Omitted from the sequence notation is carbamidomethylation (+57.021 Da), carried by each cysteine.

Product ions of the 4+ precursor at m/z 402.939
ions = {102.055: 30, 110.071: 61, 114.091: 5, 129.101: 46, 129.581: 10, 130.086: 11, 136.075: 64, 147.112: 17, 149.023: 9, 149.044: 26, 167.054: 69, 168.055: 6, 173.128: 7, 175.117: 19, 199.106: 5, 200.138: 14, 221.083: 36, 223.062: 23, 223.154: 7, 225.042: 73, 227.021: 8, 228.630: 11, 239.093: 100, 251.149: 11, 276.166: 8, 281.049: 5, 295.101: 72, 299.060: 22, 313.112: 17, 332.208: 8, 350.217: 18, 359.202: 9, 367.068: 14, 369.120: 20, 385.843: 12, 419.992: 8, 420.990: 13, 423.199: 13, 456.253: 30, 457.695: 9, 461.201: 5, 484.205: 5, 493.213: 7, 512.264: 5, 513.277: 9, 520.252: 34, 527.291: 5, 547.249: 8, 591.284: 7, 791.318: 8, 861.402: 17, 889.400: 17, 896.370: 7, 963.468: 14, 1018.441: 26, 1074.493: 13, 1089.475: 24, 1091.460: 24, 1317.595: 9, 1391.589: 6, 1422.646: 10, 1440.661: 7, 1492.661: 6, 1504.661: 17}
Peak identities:
Imm-E: 102.055
Imm-H: 110.071
y2-H2O^2+: 129.581
Imm-Y: 136.075
y1: 175.117
a2: 200.138
y2: 276.166
y3-CH4SO: 359.202
y3: 423.199
y4-CH4SO: 456.253
y11^3+: 461.201
y4: 520.252
y5-CH4SO: 527.291
y5: 591.284
a7: 861.402
b7: 889.400
b8: 1018.441
b9: 1089.475
y11-CH4SO: 1317.595
What it could be:
- NLHSHYHEAPM(+15.99)TR	0.99
Calculated mass: 1607.7263 Da | Matched intensity: 33% | Bonds covered: 7 of 12 | Source protein: Protein O-mannosyl-transferase 2 (POMT2, Q9UKY4) | Taxon: Homo sapiens | Observed mass: 1607.727 Da

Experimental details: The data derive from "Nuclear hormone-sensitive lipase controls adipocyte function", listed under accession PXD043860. Organism of origin: Homo sapiens. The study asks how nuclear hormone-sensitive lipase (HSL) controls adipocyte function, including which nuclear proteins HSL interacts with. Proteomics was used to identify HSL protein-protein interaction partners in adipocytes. The proteins underwent trypsin digestion. Instrument = Q Exactive. Charge deconvolution was applied to those fragments whose charge was readable.